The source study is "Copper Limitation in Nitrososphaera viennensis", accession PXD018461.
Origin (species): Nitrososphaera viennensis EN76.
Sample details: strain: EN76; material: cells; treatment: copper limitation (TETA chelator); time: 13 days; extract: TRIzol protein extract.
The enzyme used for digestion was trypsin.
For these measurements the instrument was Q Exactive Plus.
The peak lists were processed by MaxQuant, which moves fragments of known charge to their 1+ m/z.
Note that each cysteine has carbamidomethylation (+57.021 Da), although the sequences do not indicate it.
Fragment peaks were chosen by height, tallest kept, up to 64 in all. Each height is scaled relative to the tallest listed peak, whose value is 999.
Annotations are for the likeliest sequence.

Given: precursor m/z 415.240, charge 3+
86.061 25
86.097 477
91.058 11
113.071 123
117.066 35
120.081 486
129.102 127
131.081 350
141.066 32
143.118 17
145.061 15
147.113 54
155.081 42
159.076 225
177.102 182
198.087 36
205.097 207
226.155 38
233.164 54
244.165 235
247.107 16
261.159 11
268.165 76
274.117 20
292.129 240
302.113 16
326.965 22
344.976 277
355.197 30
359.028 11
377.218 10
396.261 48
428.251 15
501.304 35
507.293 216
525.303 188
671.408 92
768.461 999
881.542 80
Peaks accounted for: 147.113 (y1+); 244.165 (y2+); 501.304 (y4+); 671.408 (y6+); 768.461 (y7+); 881.542 (y8+); 159.076 (b2+); 129.102 (y1-H2O+); 226.155 (y2-H2O+); 355.197 (y3-H2O+); 141.066 (b2-H2O+); 198.087 (b3-H2O+); 131.081 (a2+); 117.066 (int(SG-CO)); 145.061 (int(SG)); 155.081 (int(PG)); 177.102 (int(GF-CO)); 205.097 (int(GF)); 233.164 (int(FL-CO)); 261.159 (int(FL)); 268.165 (int(LPG)); 274.117 (int(SGF-H2O)); 292.129 (int(SGF)); 396.261 (int(PGIK)); 428.251 (int(GIKE)); 525.303 (int(PGIKE)); 86.097 (imm. L/I); 120.081 (imm. F)
Peptide: ASGFLPGIKEPK [near certain]
Elemental formula: C58H94N14O16 | Theoretical neutral mass: 1242.6972 Da | Share of listed intensity explained: 86% | Bonds covered: 7 of 11 | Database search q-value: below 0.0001 | Source protein: Putative nucleic-acid-binding protein (NVIE_020320, A0A060HI82) | Measured neutral mass: 1242.698 Da